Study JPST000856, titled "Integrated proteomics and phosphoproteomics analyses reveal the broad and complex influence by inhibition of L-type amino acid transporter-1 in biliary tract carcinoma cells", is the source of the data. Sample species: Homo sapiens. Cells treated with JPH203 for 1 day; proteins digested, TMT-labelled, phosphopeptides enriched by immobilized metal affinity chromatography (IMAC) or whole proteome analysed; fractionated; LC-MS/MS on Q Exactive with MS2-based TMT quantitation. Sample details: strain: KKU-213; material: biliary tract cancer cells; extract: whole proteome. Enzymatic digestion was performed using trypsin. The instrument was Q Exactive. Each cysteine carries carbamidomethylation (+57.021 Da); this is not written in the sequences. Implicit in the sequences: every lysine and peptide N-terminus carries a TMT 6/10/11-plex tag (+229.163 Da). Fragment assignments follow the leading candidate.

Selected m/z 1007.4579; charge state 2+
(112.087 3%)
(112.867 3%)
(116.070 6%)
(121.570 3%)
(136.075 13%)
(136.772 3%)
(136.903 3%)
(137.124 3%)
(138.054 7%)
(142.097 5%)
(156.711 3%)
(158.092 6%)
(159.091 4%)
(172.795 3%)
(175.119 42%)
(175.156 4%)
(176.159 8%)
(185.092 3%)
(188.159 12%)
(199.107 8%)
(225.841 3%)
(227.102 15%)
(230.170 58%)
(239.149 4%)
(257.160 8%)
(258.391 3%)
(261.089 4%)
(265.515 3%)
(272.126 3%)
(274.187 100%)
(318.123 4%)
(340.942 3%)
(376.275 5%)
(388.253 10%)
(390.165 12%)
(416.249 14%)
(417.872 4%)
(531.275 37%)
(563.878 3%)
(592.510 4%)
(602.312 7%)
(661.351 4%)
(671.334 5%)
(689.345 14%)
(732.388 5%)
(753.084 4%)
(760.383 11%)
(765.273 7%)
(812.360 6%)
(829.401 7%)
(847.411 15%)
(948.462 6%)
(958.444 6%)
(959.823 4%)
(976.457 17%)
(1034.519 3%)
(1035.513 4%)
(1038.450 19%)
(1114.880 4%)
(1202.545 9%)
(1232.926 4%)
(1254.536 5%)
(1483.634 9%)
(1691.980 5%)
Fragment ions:
| m/z | ion |
|---|---|
| 175.119 | y1 |
| 274.187 | y2 |
| 812.360 | y6 |
| 1038.450 | y8 |
| 1254.536 | y10 |
| 1483.634 | y13 |
| 416.249 | b1 |
| 531.275 | b2 |
| 602.312 | b3 |
| 689.345 | b4 |
| 760.383 | b5 |
| 847.411 | b6 |
| 976.457 | b7 |
| 1202.545 | b9 |
| 158.092 | y1-NH3 |
| 257.160 | y2-NH3 |
| 671.334 | b4-H2O |
| 829.401 | b6-H2O |
| 958.444 | b7-H2O |
| 388.253 | a1 |
| 661.351 | a4 |
| 732.388 | a5 |
| 948.462 | a7 |
| 199.107 | internal EP-CO |
| 227.102 | internal EP |
| 261.089 | internal ME |
| 390.165 | internal PEY |
| 765.273 | internal PEYMED |
| 112.087 | R-NH3 immonium |
| 136.075 | Y immonium |
| 159.091 | W immonium |
| 230.170 | whole tag |
Top candidate: WDASASEPEYMEDVR
Probability correct: 99%
Molecular formula: C84[13C]4H129N20[15N]O31S
Backbone bonds with an ion: 10 of 14
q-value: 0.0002
Protein's organism: Homo sapiens
Residues the ladder does not order: P8-E9, Y10-D13